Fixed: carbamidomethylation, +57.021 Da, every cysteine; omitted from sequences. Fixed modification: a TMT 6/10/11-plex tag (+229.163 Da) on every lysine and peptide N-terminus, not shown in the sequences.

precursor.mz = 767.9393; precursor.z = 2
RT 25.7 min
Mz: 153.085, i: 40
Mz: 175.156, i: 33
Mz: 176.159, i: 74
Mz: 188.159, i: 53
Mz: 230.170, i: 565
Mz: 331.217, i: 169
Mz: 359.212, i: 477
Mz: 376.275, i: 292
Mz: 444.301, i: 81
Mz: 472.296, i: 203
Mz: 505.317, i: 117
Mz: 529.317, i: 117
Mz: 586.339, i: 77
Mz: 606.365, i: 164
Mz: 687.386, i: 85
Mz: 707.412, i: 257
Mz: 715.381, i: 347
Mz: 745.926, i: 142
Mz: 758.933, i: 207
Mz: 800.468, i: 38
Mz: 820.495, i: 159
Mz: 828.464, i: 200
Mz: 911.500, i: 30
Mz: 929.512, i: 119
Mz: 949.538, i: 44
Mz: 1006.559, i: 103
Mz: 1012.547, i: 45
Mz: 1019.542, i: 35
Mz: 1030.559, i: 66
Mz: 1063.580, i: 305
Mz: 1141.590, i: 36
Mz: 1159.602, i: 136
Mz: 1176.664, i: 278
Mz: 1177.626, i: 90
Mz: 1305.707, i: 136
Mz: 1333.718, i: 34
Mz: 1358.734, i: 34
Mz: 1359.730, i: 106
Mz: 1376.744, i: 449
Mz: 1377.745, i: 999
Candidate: ELGGEITTEK - firm, 99%
Mods: only the fixed ones
Theoretical neutral mass: 1533.8656 Da
Mass error: -1.0 ppm
Matched intensity: 68%
Backbone bonds with an ion: 9 of 9
Stretches of unproven order: none
What each peak is:
tag ion	230.17
a1	331.22
b1	359.21
y1	376.28
a2	444.30
b2	472.30
y2	505.32
b3	529.32
b4	586.34
y3	606.37
a5	687.39
y4	707.41
b5	715.38
p-H2O^2+	758.93
a6	800.47
y5	820.50
b6	828.46
b7-H2O	911.50
b7	929.51
y6	949.54
y7	1006.56
b8-H2O	1012.55
b8	1030.56
y8	1063.58
b9-H2O	1141.59
b9	1159.60
y9	1176.66

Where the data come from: The specimen is from Chryseobacterium sp. P567. Experimental condition: strain: WX1; material: cells; time: 24 h; medium: doxycycline degradation medium. The peptides result from digestion with trypsin. Tandem mass spectra were obtained on Orbitrap Exploris 480 by means of HCD fragmentation.